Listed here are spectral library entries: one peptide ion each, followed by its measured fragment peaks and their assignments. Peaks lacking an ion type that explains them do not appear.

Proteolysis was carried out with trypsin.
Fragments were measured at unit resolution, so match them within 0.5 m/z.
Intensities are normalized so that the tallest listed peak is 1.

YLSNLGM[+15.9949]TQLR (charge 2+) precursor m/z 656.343
[249.2,0.057] = a(2)
[277.3,0.044] = b(2)
[364.3,0.058] = b(3)
[517.3,0.078] = y(4)
[518.3,0.104] = y(9)++
[574.3,0.127] = b(5)-NH3
[575.2,0.049] = b(5)-NH3 iso1
[591.3,0.090] = b(5)
[647.0,1.000] = parent-H2O++
[721.4,0.349] = y(6)
[722.4,0.093] = y(6) iso1
[834.4,0.291] = y(7)
[835.3,0.131] = y(7) iso1
[948.5,0.130] = y(8)
[949.5,0.039] = y(8) iso1
[1035.5,0.154] = y(9)
[1036.6,0.071] = y(9) iso1
Probability correct: 0.98